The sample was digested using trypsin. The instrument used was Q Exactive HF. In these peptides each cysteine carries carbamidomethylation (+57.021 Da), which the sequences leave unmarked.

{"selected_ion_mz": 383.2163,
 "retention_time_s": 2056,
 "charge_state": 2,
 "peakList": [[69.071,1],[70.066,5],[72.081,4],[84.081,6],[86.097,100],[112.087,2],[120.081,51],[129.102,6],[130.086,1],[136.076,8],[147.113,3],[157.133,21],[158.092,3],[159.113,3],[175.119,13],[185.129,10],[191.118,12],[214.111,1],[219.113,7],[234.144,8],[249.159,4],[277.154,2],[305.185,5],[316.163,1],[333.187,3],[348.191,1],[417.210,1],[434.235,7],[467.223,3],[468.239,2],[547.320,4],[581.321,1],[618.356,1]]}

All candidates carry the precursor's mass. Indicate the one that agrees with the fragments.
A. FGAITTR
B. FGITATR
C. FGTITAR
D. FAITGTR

Option D.

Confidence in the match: very high, 99%
Fragment matches: 86.097 is imm L/I, 112.087 is imm R-17, 120.081 is imm F, 157.133 is int. AI-28, 158.092 is y1-17, 175.119 is y1, 185.129 is int. AI, 191.118 is a2, 219.113 is b2, 316.163 is y3-17, 333.187 is y3, 417.210 is y4-17, 434.235 is y4, 547.320 is y5, 618.356 is y6